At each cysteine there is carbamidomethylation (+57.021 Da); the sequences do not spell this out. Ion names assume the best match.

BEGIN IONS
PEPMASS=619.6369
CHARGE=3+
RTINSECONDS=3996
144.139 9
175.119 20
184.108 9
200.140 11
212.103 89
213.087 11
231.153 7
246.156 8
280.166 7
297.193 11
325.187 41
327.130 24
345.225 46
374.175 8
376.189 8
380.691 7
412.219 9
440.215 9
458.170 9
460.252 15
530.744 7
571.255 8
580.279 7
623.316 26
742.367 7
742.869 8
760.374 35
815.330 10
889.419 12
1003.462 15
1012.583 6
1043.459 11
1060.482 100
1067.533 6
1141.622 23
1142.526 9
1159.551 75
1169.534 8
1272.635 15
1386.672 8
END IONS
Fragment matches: -
ID: unknown

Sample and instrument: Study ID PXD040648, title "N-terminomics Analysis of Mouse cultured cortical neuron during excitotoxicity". This one is from Mus musculus. Conditions of this sample: strain: C57BL/6; material: primary cortical neurons (embryonic, 7 days in vitro); medium: neurobasal medium with B27; extract: N-terminal peptide enrichment (TAILS); fraction: fraction 1. Digestion of the proteins employed trypsin. The mass spectrometer used was LTQ Orbitrap, with HCD as the fragmentation method.